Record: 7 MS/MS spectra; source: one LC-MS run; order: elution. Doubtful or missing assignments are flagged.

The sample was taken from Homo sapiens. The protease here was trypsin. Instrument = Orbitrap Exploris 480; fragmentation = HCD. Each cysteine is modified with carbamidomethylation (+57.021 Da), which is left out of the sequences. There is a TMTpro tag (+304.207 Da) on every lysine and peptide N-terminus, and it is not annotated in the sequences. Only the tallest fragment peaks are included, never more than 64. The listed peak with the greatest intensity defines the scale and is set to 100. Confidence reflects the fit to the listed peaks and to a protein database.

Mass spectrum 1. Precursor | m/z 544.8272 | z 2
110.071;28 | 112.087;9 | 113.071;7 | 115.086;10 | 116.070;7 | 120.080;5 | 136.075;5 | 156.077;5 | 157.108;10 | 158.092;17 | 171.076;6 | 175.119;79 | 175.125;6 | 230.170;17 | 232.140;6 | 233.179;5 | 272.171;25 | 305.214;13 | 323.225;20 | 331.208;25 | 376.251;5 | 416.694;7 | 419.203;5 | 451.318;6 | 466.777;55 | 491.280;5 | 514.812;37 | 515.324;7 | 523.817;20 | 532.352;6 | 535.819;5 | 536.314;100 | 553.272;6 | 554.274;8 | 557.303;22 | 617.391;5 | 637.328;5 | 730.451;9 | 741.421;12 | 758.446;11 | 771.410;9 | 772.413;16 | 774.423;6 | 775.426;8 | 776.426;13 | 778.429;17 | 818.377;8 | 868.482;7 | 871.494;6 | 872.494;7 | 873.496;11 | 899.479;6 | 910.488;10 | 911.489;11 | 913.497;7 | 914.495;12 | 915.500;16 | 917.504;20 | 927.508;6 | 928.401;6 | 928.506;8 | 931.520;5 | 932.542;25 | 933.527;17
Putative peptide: ARPEVGR (low, 50%)
Peaks accounted for:
m/z 536.314: precursor-NH3 2+
m/z 175.119: y1
m/z 331.208: y3
m/z 557.303: y5
m/z 158.092: y1-NH3
m/z 305.214: intact tag
m/z 741.421: b4-NH3
m/z 758.446: b4
m/z 157.108: y1-H2O
m/z 112.087: imm(R-NH3)
m/z 730.451: a4
m/z 515.324: b2-NH3
m/z 232.140: y2
m/z 532.352: b2
m/z 376.251: b1
m/z 535.819: precursor-H2O 2+

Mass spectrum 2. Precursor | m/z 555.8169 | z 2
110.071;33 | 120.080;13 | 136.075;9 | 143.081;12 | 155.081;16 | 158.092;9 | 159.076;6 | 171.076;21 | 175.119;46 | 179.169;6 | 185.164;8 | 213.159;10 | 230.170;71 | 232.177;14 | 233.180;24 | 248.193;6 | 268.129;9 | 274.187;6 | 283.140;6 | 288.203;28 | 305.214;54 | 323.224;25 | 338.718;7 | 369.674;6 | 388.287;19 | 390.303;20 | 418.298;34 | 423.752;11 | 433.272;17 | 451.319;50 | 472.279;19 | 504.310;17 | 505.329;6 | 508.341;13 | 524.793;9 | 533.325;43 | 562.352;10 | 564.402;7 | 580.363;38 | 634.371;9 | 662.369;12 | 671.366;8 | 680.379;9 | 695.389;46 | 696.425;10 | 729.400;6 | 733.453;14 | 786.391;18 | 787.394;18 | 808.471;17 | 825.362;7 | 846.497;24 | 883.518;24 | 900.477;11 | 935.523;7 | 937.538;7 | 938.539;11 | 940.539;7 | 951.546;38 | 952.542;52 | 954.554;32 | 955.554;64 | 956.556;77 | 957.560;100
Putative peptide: unknown

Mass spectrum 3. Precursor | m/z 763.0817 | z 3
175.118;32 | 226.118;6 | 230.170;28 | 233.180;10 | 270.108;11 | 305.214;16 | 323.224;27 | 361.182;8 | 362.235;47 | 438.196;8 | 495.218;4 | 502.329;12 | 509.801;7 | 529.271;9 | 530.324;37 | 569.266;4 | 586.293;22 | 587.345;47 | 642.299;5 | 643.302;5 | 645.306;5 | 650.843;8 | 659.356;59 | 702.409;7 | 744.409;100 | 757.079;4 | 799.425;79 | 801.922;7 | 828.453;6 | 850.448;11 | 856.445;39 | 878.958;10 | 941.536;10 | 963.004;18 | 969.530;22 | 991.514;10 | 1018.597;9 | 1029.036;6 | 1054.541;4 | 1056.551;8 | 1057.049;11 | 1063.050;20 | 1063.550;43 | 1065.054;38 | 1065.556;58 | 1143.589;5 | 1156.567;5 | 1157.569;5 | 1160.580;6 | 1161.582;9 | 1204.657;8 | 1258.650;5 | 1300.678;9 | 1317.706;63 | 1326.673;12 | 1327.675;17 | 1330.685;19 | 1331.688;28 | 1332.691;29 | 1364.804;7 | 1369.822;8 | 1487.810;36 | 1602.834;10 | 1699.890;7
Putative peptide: no confident match

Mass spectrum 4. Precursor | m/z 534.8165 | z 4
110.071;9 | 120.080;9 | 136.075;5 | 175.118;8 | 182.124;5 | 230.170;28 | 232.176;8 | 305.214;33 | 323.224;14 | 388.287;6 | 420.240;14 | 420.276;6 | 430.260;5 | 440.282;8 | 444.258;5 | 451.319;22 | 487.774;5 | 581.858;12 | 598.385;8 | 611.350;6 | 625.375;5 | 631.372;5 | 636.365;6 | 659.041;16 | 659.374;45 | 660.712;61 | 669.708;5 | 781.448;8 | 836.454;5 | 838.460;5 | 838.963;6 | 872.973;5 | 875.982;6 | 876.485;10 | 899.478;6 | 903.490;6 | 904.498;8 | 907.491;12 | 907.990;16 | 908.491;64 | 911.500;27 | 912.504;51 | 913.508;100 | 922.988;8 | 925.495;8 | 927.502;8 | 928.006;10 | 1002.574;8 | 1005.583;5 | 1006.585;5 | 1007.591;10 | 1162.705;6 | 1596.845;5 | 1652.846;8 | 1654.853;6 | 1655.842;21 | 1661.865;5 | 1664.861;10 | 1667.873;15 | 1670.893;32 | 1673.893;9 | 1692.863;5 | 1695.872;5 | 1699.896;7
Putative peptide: not identified

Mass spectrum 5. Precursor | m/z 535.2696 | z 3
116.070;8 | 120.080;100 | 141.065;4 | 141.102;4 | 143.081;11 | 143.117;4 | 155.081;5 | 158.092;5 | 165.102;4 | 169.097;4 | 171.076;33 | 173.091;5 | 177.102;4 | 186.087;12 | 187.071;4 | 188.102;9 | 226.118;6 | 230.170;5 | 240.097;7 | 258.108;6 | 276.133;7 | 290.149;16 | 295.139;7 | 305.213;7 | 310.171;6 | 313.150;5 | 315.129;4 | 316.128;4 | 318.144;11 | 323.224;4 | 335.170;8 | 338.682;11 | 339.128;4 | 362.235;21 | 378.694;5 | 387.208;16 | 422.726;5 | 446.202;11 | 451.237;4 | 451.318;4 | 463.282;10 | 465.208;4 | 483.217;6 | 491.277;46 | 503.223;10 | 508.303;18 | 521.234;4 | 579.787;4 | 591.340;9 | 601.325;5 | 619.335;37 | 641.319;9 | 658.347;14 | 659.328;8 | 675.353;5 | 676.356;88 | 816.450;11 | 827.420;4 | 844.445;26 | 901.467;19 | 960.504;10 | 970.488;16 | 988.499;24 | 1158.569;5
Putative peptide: unassigned

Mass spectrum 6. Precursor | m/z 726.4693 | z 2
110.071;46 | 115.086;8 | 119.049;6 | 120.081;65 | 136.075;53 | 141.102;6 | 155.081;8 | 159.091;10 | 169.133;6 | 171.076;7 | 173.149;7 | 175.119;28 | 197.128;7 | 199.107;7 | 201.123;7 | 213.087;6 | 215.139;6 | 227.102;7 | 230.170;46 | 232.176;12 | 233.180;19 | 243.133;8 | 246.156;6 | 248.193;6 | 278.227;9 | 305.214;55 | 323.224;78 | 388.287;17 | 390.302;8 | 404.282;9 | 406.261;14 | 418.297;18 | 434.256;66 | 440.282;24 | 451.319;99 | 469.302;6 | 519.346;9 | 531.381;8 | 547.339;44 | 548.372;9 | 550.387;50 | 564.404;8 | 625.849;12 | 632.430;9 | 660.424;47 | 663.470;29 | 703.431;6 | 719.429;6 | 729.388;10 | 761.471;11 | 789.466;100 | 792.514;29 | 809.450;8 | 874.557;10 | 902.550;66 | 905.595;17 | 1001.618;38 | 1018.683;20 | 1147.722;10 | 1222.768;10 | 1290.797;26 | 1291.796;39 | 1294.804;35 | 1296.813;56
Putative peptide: ELLEIVK (fairly high, 90%)
Peaks accounted for:
m/z 789.466: b4
m/z 451.319: y1
m/z 902.550: b5
m/z 434.256: b1
m/z 305.214: intact tag
m/z 550.387: y2
m/z 660.424: b3
m/z 547.339: b2
m/z 1001.618: b6
m/z 792.514: y4
m/z 663.470: y3
m/z 1018.683: y6
m/z 905.595: y5
m/z 406.261: a1
m/z 761.471: a4
m/z 874.557: a5
m/z 632.430: a3
m/z 519.346: a2
m/z 243.133: internal LE
m/z 215.139: internal LE-CO
m/z 469.302: internal LLEI

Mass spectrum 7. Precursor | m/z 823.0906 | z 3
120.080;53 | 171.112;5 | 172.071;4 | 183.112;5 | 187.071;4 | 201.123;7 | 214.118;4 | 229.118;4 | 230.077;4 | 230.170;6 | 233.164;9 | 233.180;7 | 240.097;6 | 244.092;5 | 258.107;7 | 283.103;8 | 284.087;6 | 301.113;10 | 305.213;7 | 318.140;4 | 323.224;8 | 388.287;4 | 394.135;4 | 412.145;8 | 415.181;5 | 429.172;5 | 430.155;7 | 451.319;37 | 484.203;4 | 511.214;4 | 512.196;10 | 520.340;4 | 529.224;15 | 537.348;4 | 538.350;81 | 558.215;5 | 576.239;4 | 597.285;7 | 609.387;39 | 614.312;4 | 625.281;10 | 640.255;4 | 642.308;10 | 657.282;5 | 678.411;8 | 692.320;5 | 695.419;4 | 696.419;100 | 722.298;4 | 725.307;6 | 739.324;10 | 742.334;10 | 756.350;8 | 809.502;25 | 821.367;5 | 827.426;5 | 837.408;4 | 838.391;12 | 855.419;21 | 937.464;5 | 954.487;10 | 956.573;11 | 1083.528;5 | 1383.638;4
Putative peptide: not identified